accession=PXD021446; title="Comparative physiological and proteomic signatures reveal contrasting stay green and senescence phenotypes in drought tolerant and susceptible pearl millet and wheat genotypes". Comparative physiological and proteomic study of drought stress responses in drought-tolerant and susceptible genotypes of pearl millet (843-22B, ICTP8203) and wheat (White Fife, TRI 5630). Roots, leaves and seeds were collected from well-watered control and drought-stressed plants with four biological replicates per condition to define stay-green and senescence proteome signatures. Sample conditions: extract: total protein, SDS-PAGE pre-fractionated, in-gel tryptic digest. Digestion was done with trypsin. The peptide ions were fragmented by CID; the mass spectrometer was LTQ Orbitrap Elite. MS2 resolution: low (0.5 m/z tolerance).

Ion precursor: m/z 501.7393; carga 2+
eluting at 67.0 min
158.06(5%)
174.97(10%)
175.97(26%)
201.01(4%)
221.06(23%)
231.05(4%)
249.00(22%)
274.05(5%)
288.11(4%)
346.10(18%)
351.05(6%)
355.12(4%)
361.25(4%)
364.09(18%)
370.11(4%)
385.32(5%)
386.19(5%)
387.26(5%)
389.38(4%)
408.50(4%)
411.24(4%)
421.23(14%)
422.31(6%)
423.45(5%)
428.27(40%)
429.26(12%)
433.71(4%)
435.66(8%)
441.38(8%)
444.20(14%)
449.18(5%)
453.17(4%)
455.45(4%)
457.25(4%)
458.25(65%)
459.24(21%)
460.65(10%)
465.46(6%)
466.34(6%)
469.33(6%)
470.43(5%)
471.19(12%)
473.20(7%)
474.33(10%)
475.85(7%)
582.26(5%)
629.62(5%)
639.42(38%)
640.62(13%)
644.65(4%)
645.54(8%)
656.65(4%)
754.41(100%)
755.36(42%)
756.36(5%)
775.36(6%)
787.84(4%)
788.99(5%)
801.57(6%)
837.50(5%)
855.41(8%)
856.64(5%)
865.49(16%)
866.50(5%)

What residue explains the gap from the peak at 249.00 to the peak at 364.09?
The interval measures 115.09 and matches aspartate (D), residue mass 115.03.

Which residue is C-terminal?
Arginine, written R.

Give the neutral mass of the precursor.
First m/z − 1.00728, then × 2: 1001.464 Da.

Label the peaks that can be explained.
y1-NH3 (158.06) | y1 (174.97) | a2 (221.06) | b2-H2O (231.05) | b2 (249.00) | y2 (274.05) | b3-H2O (346.10) | b3 (364.09) | y3 (421.23) | y7²⁺ (428.27) | b5 (582.26) | y5 (639.42) | y5+i (640.62) | y6 (754.41) | y6+i (755.36) | y7-H2O (837.50) | y7 (855.41)

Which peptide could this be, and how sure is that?
FTDFAM[Oxidation]VR (0.99)

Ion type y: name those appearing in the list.
y1, y2, y3, y5, y6 and y7.